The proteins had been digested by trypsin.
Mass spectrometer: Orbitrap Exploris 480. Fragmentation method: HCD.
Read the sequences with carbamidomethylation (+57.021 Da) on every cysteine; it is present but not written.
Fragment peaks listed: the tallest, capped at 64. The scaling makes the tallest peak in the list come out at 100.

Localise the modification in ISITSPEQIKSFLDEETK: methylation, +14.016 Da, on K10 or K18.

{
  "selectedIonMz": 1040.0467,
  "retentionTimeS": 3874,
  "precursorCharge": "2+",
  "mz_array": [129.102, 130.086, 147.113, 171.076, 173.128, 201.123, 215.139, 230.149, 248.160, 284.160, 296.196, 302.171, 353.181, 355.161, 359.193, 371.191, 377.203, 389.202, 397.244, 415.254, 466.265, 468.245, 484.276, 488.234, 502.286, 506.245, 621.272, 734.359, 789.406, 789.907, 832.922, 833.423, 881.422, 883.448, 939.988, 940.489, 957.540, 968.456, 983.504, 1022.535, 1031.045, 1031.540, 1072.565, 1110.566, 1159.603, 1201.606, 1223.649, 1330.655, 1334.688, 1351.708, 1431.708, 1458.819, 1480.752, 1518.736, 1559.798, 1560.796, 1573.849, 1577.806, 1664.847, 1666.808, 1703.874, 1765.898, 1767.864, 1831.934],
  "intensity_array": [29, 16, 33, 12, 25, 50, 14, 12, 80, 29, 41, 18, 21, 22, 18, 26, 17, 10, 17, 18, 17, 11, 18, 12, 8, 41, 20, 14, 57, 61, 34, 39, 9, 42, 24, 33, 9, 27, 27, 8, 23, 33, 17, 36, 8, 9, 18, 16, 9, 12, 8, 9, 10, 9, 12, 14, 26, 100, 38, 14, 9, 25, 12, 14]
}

Ion(s) y(1) at 147.113, y(2) at 248.160 and y(4) at 506.245: match for K10, no match for K18. The modification is located at K10, i.e. ISITSPEQIK(me)SFLDEETK.

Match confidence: 0.90
Peak assignments: [(1577.806, "y(13)"), (248.160, "y(2)"), (789.907, "y(13)^2 isotope"), (789.406, "y(13)^2"), (201.123, "b(2)"), (883.448, "y(15)^2"), (506.245, "y(4)"), (296.196, "b(3)-H2O"), (833.423, "y(14)^2 isotope"), (1664.847, "y(14)"), (1110.566, "y(9)"), (832.922, "y(14)^2"), (1031.540, "parent-NH3^2"), (147.113, "y(1)"), (940.489, "y(16)^2 isotope"), (284.160, "int SIT-H2O"), (129.102, "y(1)-H2O"), (968.456, "y(8)"), (983.504, "y(17)^2"), (1573.849, "b(14)"), (371.191, "int EQI"), (1765.898, "y(15)"), (173.128, "a(2)"), (939.988, "y(16)^2"), (1031.045, "parent-H2O^2"), (355.161, "int PEQ"), (353.181, "int EQI-H2O"), (621.272, "y(5)"), (302.171, "int SIT"), (1223.649, "y(10)"), (359.193, "y(3)-H2O"), (415.254, "b(4)"), (484.276, "b(5)-H2O"), (377.203, "y(3)"), (397.244, "b(4)-H2O"), (130.086, "y(1)-NH3"), (734.359, "y(6)"), (1560.796, "y(13)-H2O isotope"), (215.139, "int IT"), (1831.934, "b(16)"), (1559.798, "y(13)-H2O"), (230.149, "y(2)-H2O"), (1351.708, "y(11)"), (488.234, "y(4)-H2O"), (468.245, "int PEQI"), (389.202, "int SITS"), (1480.752, "y(12)"), (1458.819, "b(13)"), (1334.688, "y(11)-NH3"), (881.422, "y(7)"), (502.286, "b(5)")]